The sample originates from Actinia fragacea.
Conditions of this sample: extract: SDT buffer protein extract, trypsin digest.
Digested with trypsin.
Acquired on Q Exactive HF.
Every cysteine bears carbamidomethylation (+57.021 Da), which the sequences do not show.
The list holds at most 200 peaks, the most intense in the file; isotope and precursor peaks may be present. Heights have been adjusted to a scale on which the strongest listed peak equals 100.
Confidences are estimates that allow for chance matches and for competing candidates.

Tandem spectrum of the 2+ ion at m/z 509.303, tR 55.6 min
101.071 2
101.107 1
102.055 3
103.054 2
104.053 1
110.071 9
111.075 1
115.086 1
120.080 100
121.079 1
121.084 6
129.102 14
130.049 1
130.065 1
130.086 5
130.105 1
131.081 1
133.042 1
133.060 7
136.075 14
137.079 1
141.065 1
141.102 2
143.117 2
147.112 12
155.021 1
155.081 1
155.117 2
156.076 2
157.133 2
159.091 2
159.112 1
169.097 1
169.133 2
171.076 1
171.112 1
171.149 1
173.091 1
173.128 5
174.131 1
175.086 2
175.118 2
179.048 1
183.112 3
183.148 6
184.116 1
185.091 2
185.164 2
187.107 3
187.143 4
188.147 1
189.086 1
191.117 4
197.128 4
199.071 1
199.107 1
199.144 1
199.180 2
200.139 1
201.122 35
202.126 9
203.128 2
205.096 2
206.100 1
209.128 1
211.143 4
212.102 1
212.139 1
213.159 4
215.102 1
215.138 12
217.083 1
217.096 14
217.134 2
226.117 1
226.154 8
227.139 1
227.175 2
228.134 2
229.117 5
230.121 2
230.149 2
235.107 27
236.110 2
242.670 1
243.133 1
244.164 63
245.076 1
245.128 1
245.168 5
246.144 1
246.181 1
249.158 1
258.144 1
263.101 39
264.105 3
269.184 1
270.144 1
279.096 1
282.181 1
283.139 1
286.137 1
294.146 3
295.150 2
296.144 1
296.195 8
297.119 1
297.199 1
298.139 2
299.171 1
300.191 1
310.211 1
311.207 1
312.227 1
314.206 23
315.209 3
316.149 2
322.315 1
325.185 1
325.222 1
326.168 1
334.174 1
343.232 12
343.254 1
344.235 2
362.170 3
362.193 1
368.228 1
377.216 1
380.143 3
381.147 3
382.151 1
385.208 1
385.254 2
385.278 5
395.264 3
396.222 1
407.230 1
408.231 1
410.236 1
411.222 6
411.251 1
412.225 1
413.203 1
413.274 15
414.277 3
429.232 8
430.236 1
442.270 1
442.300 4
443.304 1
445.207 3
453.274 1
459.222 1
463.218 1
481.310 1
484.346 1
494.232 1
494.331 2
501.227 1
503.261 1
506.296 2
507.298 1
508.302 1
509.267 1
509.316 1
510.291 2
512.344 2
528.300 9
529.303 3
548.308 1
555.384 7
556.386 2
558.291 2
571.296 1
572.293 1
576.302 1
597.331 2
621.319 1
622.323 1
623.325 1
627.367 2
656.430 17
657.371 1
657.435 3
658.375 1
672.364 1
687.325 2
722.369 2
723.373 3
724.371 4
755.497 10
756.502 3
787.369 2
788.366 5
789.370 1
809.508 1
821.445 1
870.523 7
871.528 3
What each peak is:
ion	m/z
imm(K)	101.107
imm(F)	120.080
imm(F) iso1	121.084
y1-H2O+	129.102
y1-NH3+	130.086
y1+	147.112
VP-CO internal	169.133
VV-CO internal	171.149
VT-CO internal	173.128
VT-CO internal iso1	174.131
VT-H2O internal	183.112
VT-H2O internal iso1	184.116
LV-CO internal	185.164
DV-CO internal	187.107
TL-CO internal	187.143
TL-CO internal iso1	188.147
VP internal	197.128
VV internal	199.144
VT internal	201.122
VT internal iso1	202.126
VT internal iso2	203.128
LV internal	213.159
DV internal	215.102
TL internal	215.138
y2-H2O+	226.154
y2-NH3+	227.139
a2+	235.107
a2+ iso1	236.110
y2+	244.164
y2+ iso1	245.168
b2+	263.101
b2+ iso1	264.105
VVP internal	296.195
VVP internal iso1	297.199
DVT-H2O internal	298.139
LVV internal	312.227
VTL internal	314.206
VTL internal iso1	315.209
DVT internal	316.149
y3-H2O+	325.222
a3+	334.174
y3+	343.232
y3+ iso1	344.235
b3+	362.170
VTLV internal	413.274
VTLV internal iso1	414.277
DVTL internal	429.232
DVTL internal iso1	430.236
y4+	442.300
y4+ iso1	443.304
b4-H2O+	445.207
b4+	463.218
a5+	548.308
y5+	555.384
y5+ iso1	556.386
b5-H2O+	558.291
b5+	576.302
y6+	656.430
y6+ iso1	657.435
y7+	755.497
y7+ iso1	756.502
y8+	870.523
y8+ iso1	871.528
ID: FDVTLVVPK [high]
Formula: C49H80N10O13
Calculated mass: 1016.5906 Da
Share of listed intensity explained: 67%
From protein: Aminopeptidase (LOC116307796, A0A6P8J852)
Cleavage: one end was not made by the enzyme
Order not fixed by the main ion series: none